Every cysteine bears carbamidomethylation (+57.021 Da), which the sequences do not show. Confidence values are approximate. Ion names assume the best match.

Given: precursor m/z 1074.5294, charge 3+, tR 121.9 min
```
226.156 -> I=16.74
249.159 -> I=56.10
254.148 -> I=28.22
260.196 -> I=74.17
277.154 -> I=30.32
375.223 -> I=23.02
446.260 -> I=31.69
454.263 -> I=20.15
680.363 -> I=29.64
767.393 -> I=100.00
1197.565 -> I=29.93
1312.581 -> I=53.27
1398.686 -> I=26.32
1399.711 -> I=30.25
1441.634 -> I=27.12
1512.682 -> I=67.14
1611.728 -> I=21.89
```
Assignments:
y7: 767.39
y2: 260.20
y14: 1512.68
a2: 249.16
y12: 1312.58
y4: 446.26
b2: 277.15
y27²⁺: 1399.71
y11: 1197.57
y6: 680.36
internal-PGV: 254.15
y13: 1441.63
b13: 1398.69
y3: 375.22
y15: 1611.73
Best candidate: YLFSSPYTVSPGVIVVAEDDDSISSFADLK - highly likely
Modified residues: none
Elemental formula: C147H221N31O50
Precursor mass error: -1.2 ppm
Intensity explained: 94%
Backbone bonds with an ion: 13 of 29
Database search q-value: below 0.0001
Residues the ladder does not order: Y1-L2, S4-V13, I14-V15, D20-I23, S25-F26, L29-K30

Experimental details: The sample analysed here came from Microbacterium sp. Recorded for this sample: strain: HG3. Peptides were generated by digestion with trypsin. The data come from Q Exactive HF.